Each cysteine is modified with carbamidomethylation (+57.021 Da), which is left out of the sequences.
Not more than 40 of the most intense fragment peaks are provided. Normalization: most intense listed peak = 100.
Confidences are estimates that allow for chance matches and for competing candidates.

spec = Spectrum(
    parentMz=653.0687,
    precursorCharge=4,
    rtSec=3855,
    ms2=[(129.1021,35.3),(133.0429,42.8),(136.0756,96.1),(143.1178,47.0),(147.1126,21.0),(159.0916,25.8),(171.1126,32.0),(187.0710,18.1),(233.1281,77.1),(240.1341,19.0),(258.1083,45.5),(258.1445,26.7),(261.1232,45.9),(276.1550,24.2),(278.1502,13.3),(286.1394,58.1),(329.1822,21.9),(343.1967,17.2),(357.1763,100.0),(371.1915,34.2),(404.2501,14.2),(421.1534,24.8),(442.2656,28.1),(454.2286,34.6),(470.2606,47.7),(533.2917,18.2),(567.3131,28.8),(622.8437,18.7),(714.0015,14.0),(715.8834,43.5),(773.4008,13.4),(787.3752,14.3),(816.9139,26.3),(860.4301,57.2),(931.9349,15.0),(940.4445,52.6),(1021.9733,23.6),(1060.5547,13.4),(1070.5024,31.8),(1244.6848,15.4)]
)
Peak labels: {"y1 +K": 147.1126, "y2 +E": 276.1550, "y3 +K": 404.2501, "y4 +E": 533.2917, "y8": 1060.5547, "y10 +AL": 1244.6848, "y10^2": 622.8437, "y11^2 +W": 715.8834, "y12^2 +D": 773.4008, "y13^2 +S": 816.9139, "y14^2 +S": 860.4301, "y15^2 +C": 940.4445, "y16^2 +Y": 1021.9733, "y17^2 +P": 1070.5024, "y17^3": 714.0015, "b2 +VA": 171.1126, "b3 +D": 286.1394, "b4 +A": 357.1763, "b5 +I": 470.2606, "b6 +P": 567.3131, "y1-H2O": 129.1021, "y15-NH3^2": 931.9349, "a2": 143.1178, "a3": 258.1445, "a4": 329.1822, "a5": 442.2656, "AD internal": 187.0710, "PY-CO internal": 233.1281, "ADA internal": 258.1083, "PY internal": 261.1232, "ADAI internal": 371.1915, "PYC internal": 421.1534, "immonium C(cam)": 133.0429, "immonium Y": 136.0756, "immonium W": 159.0916}
Sequences that fit:
  VADAIPYCSSDWALLREEEKEK, 99%
Modifications: only the fixed ones
Formula: C114H177N29O39S
Monoisotopic mass: 2608.2479 Da
Intensity explained: 93%
Bond coverage: 16 of 21

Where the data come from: Derived from Homo sapiens. Conditions of this sample: clinical group: histologically normal; time: adult; material: testis; extract: basic reversed-phase peptide fractionation; method: basic reversed-phase fractionation, LTQ Orbitrap Elite; fraction: 13. Proteins were subjected to digestion with trypsin. Method used for fragmentation: HCD.